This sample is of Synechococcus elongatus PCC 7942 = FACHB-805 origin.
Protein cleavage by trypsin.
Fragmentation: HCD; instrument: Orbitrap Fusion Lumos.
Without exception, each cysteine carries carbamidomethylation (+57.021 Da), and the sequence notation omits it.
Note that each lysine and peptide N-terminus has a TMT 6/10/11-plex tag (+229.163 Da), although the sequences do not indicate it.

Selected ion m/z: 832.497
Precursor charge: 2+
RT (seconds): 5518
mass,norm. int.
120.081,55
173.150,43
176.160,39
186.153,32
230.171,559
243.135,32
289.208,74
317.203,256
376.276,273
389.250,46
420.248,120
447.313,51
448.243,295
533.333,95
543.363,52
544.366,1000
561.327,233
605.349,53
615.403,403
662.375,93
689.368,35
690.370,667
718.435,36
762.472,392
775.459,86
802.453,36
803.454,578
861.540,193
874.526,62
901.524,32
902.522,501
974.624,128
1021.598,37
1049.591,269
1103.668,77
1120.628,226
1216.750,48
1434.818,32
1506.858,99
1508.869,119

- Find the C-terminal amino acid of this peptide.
  Lysine [K].

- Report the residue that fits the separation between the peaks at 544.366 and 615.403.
  The separation is 71.037, consistent with alanine (A) at residue mass 71.037.

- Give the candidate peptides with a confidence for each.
  SMLELVFAPAK [0.99]

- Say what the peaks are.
  y3: 544.366
b4: 690.370
b5: 803.454
cleaved tag: 230.171
b6: 902.522
y4: 615.403
y5: 762.472
b2: 448.243
y1: 376.276
b7: 1049.591
b1: 317.203
b3: 561.327
b8: 1120.628
y6: 861.540
y7: 974.624
a2: 420.248
a3: 533.333
a4: 662.375
a5: 775.459
y8: 1103.668
a1: 289.208
a6: 874.526
F immonium: 120.081
y2: 447.313
y9: 1216.750
a7: 1021.598
int. LE: 243.135

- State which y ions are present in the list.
  y1, y2, y3, y4, y5, y6, y7, y8 and y9.